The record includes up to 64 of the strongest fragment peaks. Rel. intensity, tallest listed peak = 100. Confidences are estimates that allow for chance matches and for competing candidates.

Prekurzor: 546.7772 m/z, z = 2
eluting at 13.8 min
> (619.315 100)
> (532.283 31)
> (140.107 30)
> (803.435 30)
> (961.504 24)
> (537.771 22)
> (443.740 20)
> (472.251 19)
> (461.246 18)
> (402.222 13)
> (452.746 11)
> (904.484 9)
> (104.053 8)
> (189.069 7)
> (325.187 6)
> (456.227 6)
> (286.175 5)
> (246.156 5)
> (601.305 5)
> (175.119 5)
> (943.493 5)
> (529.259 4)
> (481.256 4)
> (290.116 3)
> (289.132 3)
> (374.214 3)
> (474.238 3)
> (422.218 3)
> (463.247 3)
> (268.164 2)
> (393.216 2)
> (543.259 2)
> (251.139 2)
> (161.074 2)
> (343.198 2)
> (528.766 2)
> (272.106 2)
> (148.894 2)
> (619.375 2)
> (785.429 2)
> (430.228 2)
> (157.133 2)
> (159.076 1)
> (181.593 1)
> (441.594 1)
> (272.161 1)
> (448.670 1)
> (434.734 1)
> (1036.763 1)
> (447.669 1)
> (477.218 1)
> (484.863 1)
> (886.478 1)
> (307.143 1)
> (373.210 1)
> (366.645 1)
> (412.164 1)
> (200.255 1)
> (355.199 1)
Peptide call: MGTK(prop)SASQAR [0.90]
Modifications: propionylation on K4; Calculated mass: 1091.5393 Da; Precursor mass error: +0.5 ppm; Matched intensity: 85%; Cleavages seen: 9 of 9; Source protein: Small ribosomal subunit protein uS4 (rps4p, A0A060HHK3); Order not fixed by the main ion series: none
What each peak is: Imm-M = 104.053; internal-GT = 159.076; a2 = 161.074; y1 = 175.119; b2 = 189.069; y2 = 246.156; internal-TK(prop)-H2O = 268.164; b3-H2O = 272.106; internal-K(prop)S = 272.161; internal-TK(prop) = 286.175; b3 = 290.116; internal-GTK(prop)-H2O = 325.187; internal-GTK(prop) = 343.198; internal-TK(prop)S-H2O = 355.199; internal-TK(prop)S = 373.210; y3 = 374.214; y7-H2O^2 = 393.216; y7^2 = 402.222; internal-GTK(prop)S = 430.228; y8-H2O^2 = 443.740; y8^2 = 452.746; b4-H2O = 456.227; y4 = 461.246; y9-H2O^2 = 472.251; b4 = 474.238; y9^2 = 481.256; y5 = 532.283; parent-H2O^2 = 537.771; b5-H2O = 543.259; y6-H2O = 601.305; y6 = 619.315; y7-H2O = 785.429; y7 = 803.435; y8-H2O = 886.478; y8 = 904.484; y9-H2O = 943.493; y9 = 961.504

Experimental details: Conditions of this sample: organism: Acanthamoeba castellanii; extract: acid-extracted histones. Protease for the digest: trypsin. The instrument in this experiment was Orbitrap Fusion Lumos; ions were fragmented by HCD.